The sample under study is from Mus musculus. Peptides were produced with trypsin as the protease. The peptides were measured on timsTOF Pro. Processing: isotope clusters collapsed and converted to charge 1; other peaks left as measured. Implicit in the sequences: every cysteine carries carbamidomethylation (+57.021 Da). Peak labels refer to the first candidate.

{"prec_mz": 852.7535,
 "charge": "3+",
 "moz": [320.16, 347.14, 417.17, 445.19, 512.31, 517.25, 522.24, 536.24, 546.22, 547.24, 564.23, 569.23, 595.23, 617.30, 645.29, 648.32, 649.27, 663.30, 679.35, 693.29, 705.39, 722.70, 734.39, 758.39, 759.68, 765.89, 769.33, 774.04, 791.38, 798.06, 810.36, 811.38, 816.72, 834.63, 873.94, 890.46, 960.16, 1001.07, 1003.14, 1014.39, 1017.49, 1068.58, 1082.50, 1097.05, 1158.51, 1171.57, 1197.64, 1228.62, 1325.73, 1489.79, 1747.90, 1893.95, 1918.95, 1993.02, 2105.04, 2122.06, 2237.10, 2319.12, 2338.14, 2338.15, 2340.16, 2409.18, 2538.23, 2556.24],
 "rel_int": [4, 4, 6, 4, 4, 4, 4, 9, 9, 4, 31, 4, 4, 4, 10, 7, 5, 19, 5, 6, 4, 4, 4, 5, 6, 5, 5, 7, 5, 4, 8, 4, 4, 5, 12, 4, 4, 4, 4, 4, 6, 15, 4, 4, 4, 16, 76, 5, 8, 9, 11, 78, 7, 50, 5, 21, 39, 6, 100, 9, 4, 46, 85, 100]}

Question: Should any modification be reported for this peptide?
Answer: The answer is no.

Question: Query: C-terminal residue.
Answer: Lysine (K).

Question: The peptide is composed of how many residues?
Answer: 22 residues.

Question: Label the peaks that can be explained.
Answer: precursor at 2556.24; y20 at 2338.14; y16 at 1893.95; y11 at 1197.64; y17 at 1993.02; y21 at 2409.18; y19 at 2237.10; b5 at 564.23; y18 at 2122.06; b6 at 663.30; y15++ at 873.94; b6-H2O at 645.29; b5-H2O at 546.22; a5 at 536.24; b7 at 810.36; y12 at 1325.73; y6 at 648.32; b4-H2O at 417.17; y18-NH3 at 2105.04; y8 at 890.46; b3 at 320.16

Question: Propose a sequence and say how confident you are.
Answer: FATDEVFEEYKPPIIEEVSADK 99%

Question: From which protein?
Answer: Fibrous sheath CABYR-binding protein (Fscb, A1EGX6), residues 420 to 441.